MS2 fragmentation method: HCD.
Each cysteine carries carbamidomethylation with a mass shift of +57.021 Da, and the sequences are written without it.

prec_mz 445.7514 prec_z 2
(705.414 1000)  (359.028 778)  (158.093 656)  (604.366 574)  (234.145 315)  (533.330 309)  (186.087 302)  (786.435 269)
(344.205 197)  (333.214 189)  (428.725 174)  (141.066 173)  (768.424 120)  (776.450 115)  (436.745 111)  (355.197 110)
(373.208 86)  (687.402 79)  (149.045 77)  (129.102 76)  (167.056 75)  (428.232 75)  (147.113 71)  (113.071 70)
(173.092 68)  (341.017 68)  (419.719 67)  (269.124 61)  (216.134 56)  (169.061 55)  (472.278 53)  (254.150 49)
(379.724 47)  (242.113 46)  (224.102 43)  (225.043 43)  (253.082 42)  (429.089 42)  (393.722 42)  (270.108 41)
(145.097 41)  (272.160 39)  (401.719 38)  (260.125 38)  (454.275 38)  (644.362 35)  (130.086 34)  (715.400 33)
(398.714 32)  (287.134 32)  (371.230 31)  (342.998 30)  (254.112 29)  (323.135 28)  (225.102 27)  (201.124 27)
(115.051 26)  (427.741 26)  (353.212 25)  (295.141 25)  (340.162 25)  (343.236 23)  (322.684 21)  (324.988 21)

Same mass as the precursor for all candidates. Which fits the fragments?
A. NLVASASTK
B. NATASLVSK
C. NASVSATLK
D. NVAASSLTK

Option: B; peptide: NATASLVSK.

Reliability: 99%
Labelled peaks:
147.113  y1
234.145  y2
333.214  y3
533.330  y5
604.366  y6
705.414  y7
353.212  y7++
776.450  y8
186.087  b2
287.134  b3
129.102  y1-H2O
130.086  y1-NH3
216.134  y2-H2O
687.402  y7-H2O
344.205  y7-H2O++
379.724  y8-H2O++
169.061  b2-NH3
269.124  b3-H2O
270.108  b3-NH3
340.162  b4-H2O
158.093  a2
436.745  parent-H2O++
145.097  int AT-CO
173.092  int AT
201.124  int SL
242.113  int TAS-H2O
254.150  int ASL-H2O
260.125  int TAS
272.160  int ASL
371.230  int ASLV
373.208  int TASL